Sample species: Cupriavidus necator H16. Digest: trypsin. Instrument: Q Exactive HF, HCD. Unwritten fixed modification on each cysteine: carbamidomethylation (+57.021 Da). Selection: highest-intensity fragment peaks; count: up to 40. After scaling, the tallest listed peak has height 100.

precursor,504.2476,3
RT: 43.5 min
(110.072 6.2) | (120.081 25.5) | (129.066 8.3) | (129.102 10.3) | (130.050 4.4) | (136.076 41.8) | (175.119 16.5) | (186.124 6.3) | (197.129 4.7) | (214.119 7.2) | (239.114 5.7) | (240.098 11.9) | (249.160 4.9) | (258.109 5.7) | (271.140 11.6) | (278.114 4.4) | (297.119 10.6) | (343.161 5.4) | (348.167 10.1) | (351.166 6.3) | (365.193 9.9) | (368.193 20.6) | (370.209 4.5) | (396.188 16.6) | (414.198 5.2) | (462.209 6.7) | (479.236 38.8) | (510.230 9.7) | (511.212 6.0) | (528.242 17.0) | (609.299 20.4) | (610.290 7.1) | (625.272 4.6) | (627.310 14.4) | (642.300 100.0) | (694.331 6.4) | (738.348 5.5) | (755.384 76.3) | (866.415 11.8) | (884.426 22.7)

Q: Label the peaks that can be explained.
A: 175.119 is y1 +R | 365.193 is y2 +W(kyn) | 479.236 is y3 +N | 642.300 is y4 +Y | 755.384 is y5 +I | 884.426 is y6 +E | 258.109 is b2 +EQ | 414.198 is b4 +GV | 528.242 is b5 +N | 627.310 is b6 +V | 348.167 is y2-NH3 | 462.209 is y3-NH3 | 625.272 is y4-NH3 | 866.415 is y6-H2O | 240.098 is b2-H2O | 297.119 is b3-H2O | 396.188 is b4-H2O | 510.230 is b5-H2O | 511.212 is b5-NH3 | 609.299 is b6-H2O | 738.348 is b7-H2O | 186.124 is int VN-CO | 214.119 is int VN | 271.140 is int GVN | 278.114 is int YN | 343.161 is int NVE | 370.209 is int GVNV | 136.076 is imm Y

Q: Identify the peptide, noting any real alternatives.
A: EQGVNVEIYNW(kyn)R (0.90)

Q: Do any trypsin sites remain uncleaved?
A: None were missed.

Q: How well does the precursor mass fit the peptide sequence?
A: The error is -0.2 ppm, given a calculated m/z of 504.2477.

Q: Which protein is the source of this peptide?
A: Probable extra-cytoplasmic solute receptor,putative component of transport system, tripartite tricarboxylate transport (TTT) family (H16_A3718, Q0K5E7), residues 241 to 252.

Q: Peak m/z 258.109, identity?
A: That's b2 at m/z 258.109, in other words the first 2 residues (EQ), charge 1+.